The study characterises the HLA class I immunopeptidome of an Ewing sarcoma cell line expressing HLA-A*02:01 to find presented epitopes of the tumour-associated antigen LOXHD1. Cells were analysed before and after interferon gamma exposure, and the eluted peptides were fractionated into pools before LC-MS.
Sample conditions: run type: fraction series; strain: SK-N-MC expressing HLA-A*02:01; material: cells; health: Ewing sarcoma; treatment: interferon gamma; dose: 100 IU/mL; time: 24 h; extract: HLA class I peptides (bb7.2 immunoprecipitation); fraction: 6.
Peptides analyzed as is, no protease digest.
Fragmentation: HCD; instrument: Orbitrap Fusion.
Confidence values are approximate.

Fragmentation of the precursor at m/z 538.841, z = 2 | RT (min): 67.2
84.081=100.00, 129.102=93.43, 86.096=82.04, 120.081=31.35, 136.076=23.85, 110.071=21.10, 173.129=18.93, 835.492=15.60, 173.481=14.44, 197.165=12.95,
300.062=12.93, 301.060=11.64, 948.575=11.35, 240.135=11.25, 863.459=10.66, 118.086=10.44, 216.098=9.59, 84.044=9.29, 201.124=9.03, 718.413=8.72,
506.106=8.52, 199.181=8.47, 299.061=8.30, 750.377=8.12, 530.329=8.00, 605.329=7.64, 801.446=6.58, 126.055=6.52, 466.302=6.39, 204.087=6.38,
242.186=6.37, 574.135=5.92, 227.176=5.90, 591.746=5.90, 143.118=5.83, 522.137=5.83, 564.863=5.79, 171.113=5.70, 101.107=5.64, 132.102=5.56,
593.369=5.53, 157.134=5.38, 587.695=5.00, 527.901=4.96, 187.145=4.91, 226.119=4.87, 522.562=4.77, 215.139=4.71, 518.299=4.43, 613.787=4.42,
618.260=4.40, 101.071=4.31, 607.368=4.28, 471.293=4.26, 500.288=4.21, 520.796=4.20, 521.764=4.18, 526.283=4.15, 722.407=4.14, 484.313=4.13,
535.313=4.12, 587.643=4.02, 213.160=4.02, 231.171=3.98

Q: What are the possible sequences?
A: KLLEKFSLV (firm, 98%)

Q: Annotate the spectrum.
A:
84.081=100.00 [imm K-17], 129.102=93.43 [?], 86.096=82.04 [imm L/I], 120.081=31.35 [imm F], 136.076=23.85 [?], 110.071=21.10 [?], 173.129=18.93 [?], 835.492=15.60 [y7], 173.481=14.44 [?], 197.165=12.95 [?],
300.062=12.93 [?], 301.060=11.64 [?], 948.575=11.35 [y8], 240.135=11.25 [?], 863.459=10.66 [?], 118.086=10.44 [y1], 216.098=9.59 [?], 84.044=9.29 [imm E-18], 201.124=9.03 [?], 718.413=8.72 [?],
506.106=8.52 [?], 199.181=8.47 [?], 299.061=8.30 [?], 750.377=8.12 [?], 530.329=8.00 [precursor-17(2+)], 605.329=7.64 [?], 801.446=6.58 [?], 126.055=6.52 [?], 466.302=6.39 [b4-18], 204.087=6.38 [?],
242.186=6.37 [b2], 574.135=5.92 [?], 227.176=5.90 [?], 591.746=5.90 [?], 143.118=5.83 [?], 522.137=5.83 [?], 564.863=5.79 [?], 171.113=5.70 [?], 101.107=5.64 [a1], 132.102=5.56 [?],
593.369=5.53 [y5], 157.134=5.38 [?], 587.695=5.00 [?], 527.901=4.96 [?], 187.145=4.91 [?], 226.119=4.87 [?], 522.562=4.77 [?], 215.139=4.71 [?], 518.299=4.43 [internal LEKF], 613.787=4.42 [?],
618.260=4.40 [?], 101.071=4.31 [?], 607.368=4.28 [?], 471.293=4.26 [b8-18(2+)], 500.288=4.21 [?], 520.796=4.20 [?], 521.764=4.18 [?], 526.283=4.15 [?], 722.407=4.14 [y6], 484.313=4.13 [b4],
535.313=4.12 [?], 587.643=4.02 [?], 213.160=4.02 [y2-18], 231.171=3.98 [y2]

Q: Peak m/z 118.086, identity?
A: The ion y1 accounts for m/z 118.086: the last residue (V), charge 1+.

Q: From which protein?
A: Melanoma inhibitory activity protein 2 (MIA2, Q96PC5), residues 699 to 707; it is shared, with other genes numbering 1.